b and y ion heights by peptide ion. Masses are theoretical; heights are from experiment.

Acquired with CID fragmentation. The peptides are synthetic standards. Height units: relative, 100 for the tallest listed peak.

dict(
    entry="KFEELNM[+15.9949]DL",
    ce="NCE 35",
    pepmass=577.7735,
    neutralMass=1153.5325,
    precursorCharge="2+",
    mz=np.array([247.129, 276.171, 394.164, 405.213, 454.713, 508.207, 512.226, 534.256, 621.291, 647.340, 750.334, 761.383, 879.376, 908.418, 1023.445, 1026.445]),
    abundance=np.array([17, 7, 21, 31, 10, 83, 50, 30, 21, 100, 23, 25, 7, 40, 28, 1]),
    ion=["y2", "b2", "y3", "b3", "b7 2+", "y4", "b8 2+", "b4", "y5", "b5", "y6", "b6", "y7", "b7", "b8", "y8"]
)

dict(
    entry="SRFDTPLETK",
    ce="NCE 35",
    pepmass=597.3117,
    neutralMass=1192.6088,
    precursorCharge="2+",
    mz=np.array([244.140, 248.160, 352.672, 377.203, 391.209, 409.214, 473.735, 490.287, 506.236, 524.259, 587.340, 607.283, 688.388, 803.415, 817.420, 946.463, 950.483, 1047.510]),
    abundance=np.array([3, 36, 5, 5, 2, 3, 5, 3, 60, 4, 12, 17, 37, 3, 32, 100, 8, 17]),
    ion=["b2", "y2", "b6 2+", "y3", "b3", "b7 2+", "b8 2+", "y4", "b4", "b9 2+", "y5", "b5", "y6", "y7", "b7", "b8", "y8", "b9"]
)

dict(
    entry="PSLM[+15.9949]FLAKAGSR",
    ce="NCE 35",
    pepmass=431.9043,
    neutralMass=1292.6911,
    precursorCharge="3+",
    mz=np.array([175.119, 185.092, 259.656, 262.151, 295.174, 319.172, 351.716, 390.210, 425.251, 445.212, 488.270, 498.768, 516.781, 518.305, 555.310, 589.342, 592.280, 598.826, 702.426, 705.364, 776.401, 849.494]),
    abundance=np.array([2, 7, 5, 2, 5, 13, 2, 36, 5, 3, 3, 14, 4, 18, 54, 17, 12, 100, 1, 3, 5, 3]),
    ion=["y1", "b2", "y5 2+", "y2", "y6 2+", "y3", "y7 2+", "y4", "y8 2+", "b4", "b9 2+", "y9 2+", "b10 2+", "y5", "y10 2+", "y6", "b5", "y11 2+", "y7", "b6", "b7", "y8"]
)

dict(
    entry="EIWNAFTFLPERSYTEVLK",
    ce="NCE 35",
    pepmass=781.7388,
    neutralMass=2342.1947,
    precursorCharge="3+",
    mz=np.array([243.134, 498.280, 543.256, 589.356, 611.327, 614.293, 667.869, 741.404, 752.419, 761.362, 791.927, 839.451, 862.409, 865.462, 877.930, 900.980, 928.454, 958.002, 992.976, 1009.478, 1042.510, 1051.041, 1107.583, 1122.562]),
    abundance=np.array([1, 2, 1, 2, 36, 5, 32, 25, 4, 5, 47, 2, 1, 100, 2, 29, 2, 33, 2, 2, 4, 52, 1, 2]),
    ion=["b2", "y8 2+", "b4", "y5", "y10 2+", "b5", "y11 2+", "y12 2+", "y6", "b6", "y13 2+", "y7", "b7", "y14 2+", "b14 2+", "y15 2+", "b15 2+", "y16 2+", "b16 2+", "b8", "b17 2+", "y17 2+", "y18 2+", "b9"]
)

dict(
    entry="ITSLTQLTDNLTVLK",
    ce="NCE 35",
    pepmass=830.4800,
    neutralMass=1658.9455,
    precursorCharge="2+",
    mz=np.array([260.197, 302.171, 359.265, 415.255, 452.261, 460.313, 508.803, 516.303, 572.832, 573.397, 623.356, 644.361, 679.898, 687.440, 723.414, 757.445, 773.938, 802.467, 858.493, 903.515, 973.520, 1016.599, 1087.563, 1144.657, 1200.647, 1245.705, 1301.695, 1358.789, 1400.763, 1445.821, 1513.847]),
    abundance=np.array([14, 2, 11, 3, 1, 26, 2, 6, 2, 9, 6, 18, 3, 18, 18, 28, 5, 56, 8, 100, 8, 63, 6, 44, 20, 45, 10, 5, 21, 7, 12]),
    ion=["y2", "b3", "y3", "b4", "y8 2+", "y4", "y9 2+", "b5", "y10 2+", "y5", "y11 2+", "b6", "y12 2+", "y6", "y13 2+", "b7", "y14 2+", "y7", "b8", "y8", "b9", "y9", "b10", "y10", "b11", "y11", "b12", "y12", "b13", "y13", "b14"]
)

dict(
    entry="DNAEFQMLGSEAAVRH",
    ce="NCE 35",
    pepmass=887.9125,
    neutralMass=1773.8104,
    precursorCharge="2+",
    mz=np.array([301.114, 312.178, 411.246, 430.157, 482.283, 553.320, 577.225, 599.803, 673.338, 682.363, 705.284, 737.859, 769.395, 773.378, 810.378, 826.417, 830.399, 836.324, 939.501, 949.408, 1006.430, 1070.541, 1093.462, 1198.600, 1222.505, 1293.542, 1345.668, 1364.579, 1463.647, 1474.711, 1619.748]),
    abundance=np.array([3, 16, 10, 6, 15, 18, 6, 1, 22, 14, 8, 13, 21, 17, 11, 100, 53, 16, 47, 12, 6, 44, 4, 27, 2, 4, 18, 4, 7, 3, 18]),
    ion=["b3", "y2", "y3", "b4", "y4", "y5", "b5", "y11 2+", "y12 2+", "y6", "b6", "y13 2+", "y7", "y14 2+", "b15 2+", "y8", "y15 2+", "b7", "y9", "b8", "b9", "y10", "b10", "y11", "b11", "b12", "y12", "b13", "b14", "y13", "b15"]
)

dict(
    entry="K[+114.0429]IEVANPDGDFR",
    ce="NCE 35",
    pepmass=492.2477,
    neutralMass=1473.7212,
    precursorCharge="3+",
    mz=np.array([305.135, 322.187, 328.192, 353.661, 356.229, 385.214, 410.683, 433.740, 437.214, 446.201, 485.272, 519.764, 560.257, 577.278, 584.340, 609.263, 616.799, 655.377, 706.315, 769.420]),
    abundance=np.array([1, 18, 5, 100, 3, 33, 11, 4, 2, 2, 5, 1, 2, 4, 6, 5, 2, 13, 31, 36]),
    ion=["y5 2+", "y2", "b5 2+", "y6 2+", "b2", "b6 2+", "y7 2+", "b7 2+", "y3", "y8 2+", "b3", "b9 2+", "y10 2+", "b10 2+", "b4", "y5", "y11 2+", "b5", "y6", "b6"]
)

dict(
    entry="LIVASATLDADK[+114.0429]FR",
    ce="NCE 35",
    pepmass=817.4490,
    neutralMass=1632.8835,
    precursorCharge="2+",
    mz=np.array([322.187, 326.244, 397.281, 484.313, 489.754, 540.278, 555.350, 564.325, 575.796, 619.312, 654.831, 656.398, 656.859, 679.352, 704.365, 730.393, 750.389, 760.907, 769.482, 865.416, 884.509, 955.546, 978.500, 1070.573, 1079.548, 1150.585, 1237.617, 1308.654, 1312.711, 1407.723, 1459.779]),
    abundance=np.array([13, 8, 11, 8, 2, 3, 21, 32, 4, 7, 25, 20, 2, 34, 46, 5, 42, 25, 10, 100, 12, 6, 53, 13, 85, 32, 40, 20, 12, 6, 14]),
    ion=["y2", "b3", "b4", "b5", "y7 2+", "y8 2+", "b6", "y3", "y9 2+", "y10 2+", "y11 2+", "b7", "b12 2+", "y4", "y12 2+", "b13 2+", "y5", "y13 2+", "b8", "y6", "b9", "b10", "y7", "b11", "y8", "y9", "y10", "y11", "b12", "y12", "b13"]
)

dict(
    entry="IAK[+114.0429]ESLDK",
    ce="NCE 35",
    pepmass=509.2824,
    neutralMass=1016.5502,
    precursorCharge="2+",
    mz=np.array([147.113, 185.128, 262.140, 375.224, 417.222, 427.266, 436.230, 452.740, 462.256, 556.309, 591.298, 643.341, 756.425, 833.436, 871.452, 904.473]),
    abundance=np.array([3, 11, 15, 8, 65, 38, 4, 100, 24, 10, 43, 5, 15, 56, 17, 25]),
    ion=["y1", "b2", "y2", "y3", "y6 2+", "b3", "b7 2+", "y7 2+", "y4", "b4", "y5", "b5", "b6", "y6", "b7", "y7"]
)

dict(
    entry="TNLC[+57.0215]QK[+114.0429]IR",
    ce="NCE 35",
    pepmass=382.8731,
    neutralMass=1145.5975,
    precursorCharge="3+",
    mz=np.array([175.119, 216.098, 265.674, 288.203, 329.182, 329.703, 409.719, 430.208, 466.261, 486.750, 489.213, 523.282, 530.341, 617.271, 658.399]),
    abundance=np.array([12, 20, 10, 27, 6, 10, 22, 5, 100, 3, 4, 17, 9, 3, 5]),
    ion=["y1", "b2", "y3 2+", "y2", "b3", "y4 2+", "y5 2+", "b6 2+", "y6 2+", "b7 2+", "b4", "y7 2+", "y3", "b5", "y4"]
)

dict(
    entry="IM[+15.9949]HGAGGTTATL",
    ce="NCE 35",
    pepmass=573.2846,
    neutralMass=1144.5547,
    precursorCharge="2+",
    mz=np.array([233.150, 261.127, 304.187, 371.171, 398.186, 405.234, 421.695, 443.225, 455.207, 457.213, 506.282, 507.737, 516.743, 526.244, 563.304, 583.266, 620.325, 640.287, 691.362, 741.335, 748.384, 842.383, 885.442, 913.420, 1014.467]),
    abundance=np.array([40, 2, 5, 5, 8, 5, 5, 8, 5, 27, 5, 100, 12, 18, 12, 5, 8, 8, 2, 20, 5, 18, 5, 90, 8]),
    ion=["y2", "b2", "y3", "b8 2+", "b3", "y4", "b9 2+", "y10 2+", "b4", "b10 2+", "y5", "b11 2+", "y11 2+", "b5", "y6", "b6", "y7", "b7", "y8", "b8", "y9", "b9", "y10", "b10", "b11"]
)

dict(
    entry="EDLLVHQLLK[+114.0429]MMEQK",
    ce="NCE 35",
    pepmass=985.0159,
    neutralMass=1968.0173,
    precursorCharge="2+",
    mz=np.array([275.171, 358.161, 404.214, 471.245, 474.761, 535.254, 567.804, 570.313, 631.833, 652.372, 666.295, 700.363, 707.372, 717.892, 749.897, 783.413, 806.439, 835.431, 847.934, 862.981, 908.433, 911.963, 920.495, 948.515, 1021.517, 1061.599, 1134.601, 1262.660, 1303.737, 1399.719, 1434.777, 1498.787, 1565.818, 1611.871, 1694.860, 1822.919]),
    abundance=np.array([2, 8, 8, 8, 2, 25, 1, 5, 3, 1, 59, 61, 24, 1, 22, 6, 14, 29, 9, 100, 51, 21, 26, 30, 38, 44, 41, 49, 29, 71, 16, 16, 16, 1, 21, 1]),
    ion=["y2", "b3", "y3", "b4", "b8 2+", "y4", "y8 2+", "b5", "y9 2+", "b10 2+", "y5", "y10 2+", "b6", "b11 2+", "y11 2+", "b12 2+", "y12 2+", "b7", "b13 2+", "y13 2+", "y6", "b14 2+", "y14 2+", "b8", "y7", "b9", "y8", "y9", "b10", "y10", "b11", "y11", "b12", "y12", "b13", "b14"]
)